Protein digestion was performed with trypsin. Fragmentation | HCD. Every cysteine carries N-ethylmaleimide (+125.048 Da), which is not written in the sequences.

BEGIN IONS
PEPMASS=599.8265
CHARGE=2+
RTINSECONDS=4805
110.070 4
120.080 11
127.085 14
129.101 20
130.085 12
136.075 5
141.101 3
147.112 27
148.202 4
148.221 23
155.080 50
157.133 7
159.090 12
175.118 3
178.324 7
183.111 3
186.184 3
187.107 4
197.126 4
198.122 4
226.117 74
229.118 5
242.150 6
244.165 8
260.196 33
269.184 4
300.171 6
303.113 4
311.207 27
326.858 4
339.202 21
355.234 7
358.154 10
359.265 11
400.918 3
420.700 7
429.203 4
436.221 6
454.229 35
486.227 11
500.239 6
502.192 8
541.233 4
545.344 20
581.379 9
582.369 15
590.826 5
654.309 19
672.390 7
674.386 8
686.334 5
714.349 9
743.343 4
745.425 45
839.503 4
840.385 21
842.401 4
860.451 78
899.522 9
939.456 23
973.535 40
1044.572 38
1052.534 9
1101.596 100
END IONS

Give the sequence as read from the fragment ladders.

A neutral mass of 1197.638 Da follows from the precursor at m/z 599.8265 with charge 2+.

The y series is read from the C-terminus and starts from water plus a proton (19.018):
y1 147.112: +128.094 = K
y2 260.196: +113.084 = L/I
y3 359.265: +99.069 = V
y4 545.344: +186.079 = W
y5 674.386: +129.042 = E
y6 745.425: +71.039 = A
y7 860.451: +115.026 = D
y8 973.535: +113.084 = L/I
y9 1044.572: +71.037 = A
y10 1101.596: +57.024 = G
The last y ion falls 97.05 short of MH+, which corresponds to P

Here is the b series, read from the N-terminus and starting from a proton (1.007):
b2 155.080: +154.073 = a gap that fits G + P (order open)
b3 226.117: +71.037 = A
b4 339.202: +113.085 = L/I
b5 454.229: +115.027 = D
b7 654.309: +200.080 = a gap that fits A + E (order open)
b8 840.385: +186.076 = W
b9 939.456: +99.071 = V
b10 1052.534: +113.078 = L/I
Interval from the last b ion to the full peptide (MH+ less H2O): 128.10 = K

The peptide matched here is PGALDAEWVLK; its mass is calculated as 1197.639 Da. Caveat: nothing in these steps tells L from I.

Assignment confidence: 99%
Assigned peaks: 1101.596: y10, 860.451: y7, 226.117: b3, 155.080: b2, 745.425: y6, 973.535: y8, 1044.572: y9, 454.229: b5, 260.196: y2, 311.207: a4, 147.112: y1, 939.456: b9, 339.202: b4, 840.385: b8, 545.344: y4, 129.101: y1-H2O, 654.309: b7, 127.085: a2, 159.090: W immonium, 130.085: y1-NH3, 359.265: y3, 1052.534: b10, 674.386: y5, 502.192: int. DAEW, 242.150: int. GAL, 436.221: b5-H2O, 590.826: parent-H2O²⁺, 229.118: int. LD, 198.122: a3